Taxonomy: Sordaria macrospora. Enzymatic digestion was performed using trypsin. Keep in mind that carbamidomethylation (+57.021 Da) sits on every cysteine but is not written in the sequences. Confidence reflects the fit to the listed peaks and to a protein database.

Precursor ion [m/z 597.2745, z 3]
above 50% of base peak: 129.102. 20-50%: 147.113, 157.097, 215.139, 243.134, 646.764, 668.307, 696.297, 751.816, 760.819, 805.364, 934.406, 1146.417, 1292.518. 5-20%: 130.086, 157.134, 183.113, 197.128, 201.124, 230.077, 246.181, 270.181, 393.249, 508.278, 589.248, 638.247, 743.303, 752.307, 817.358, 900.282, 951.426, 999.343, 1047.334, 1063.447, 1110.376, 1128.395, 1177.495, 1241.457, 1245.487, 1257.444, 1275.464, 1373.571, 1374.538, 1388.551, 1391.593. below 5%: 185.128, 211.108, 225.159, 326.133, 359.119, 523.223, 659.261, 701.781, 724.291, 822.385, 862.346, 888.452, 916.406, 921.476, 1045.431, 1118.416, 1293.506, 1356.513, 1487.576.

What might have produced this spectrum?
GVIEVDNEEHCDFVK (near certain, 99%)

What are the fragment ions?
129.102 [a2]; 130.086 [y1-NH3]; 147.113 [y1]; 157.097 [b2]; 197.128 [y3 2+]; 215.139 [internal IE-CO]; 230.077 [internal DN]; 243.134 [internal IE]; 246.181 [y2]; 270.181 [b3]; 359.119 [internal DNE]; 393.249 [y3]; 508.278 [y4]; 523.223 [y8-H2O 2+]; 589.248 [y9 2+]; 638.247 [y10-NH3 2+]; 646.764 [y10 2+]; 668.307 [y5]; 696.297 [y11 2+]; 751.816 [y12-H2O 2+]; 752.307 [y12-NH3 2+]; 760.819 [y12 2+]; 805.364 [y6]; 817.358 [y13 2+]; 916.406 [y7-H2O]; 934.406 [y7]; 1045.431 [y8-H2O]; 1063.447 [y8]; 1177.495 [y9]; 1292.518 [y10]; 1373.571 [y11-H2O]; 1391.593 [y11]

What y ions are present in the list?
y1, y2, y3, y4, y5, y6, y7, y8, y9, y10, y11, y12 and y13.

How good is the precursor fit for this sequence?
Calculated m/z: 597.2736; error: +1.6 ppm.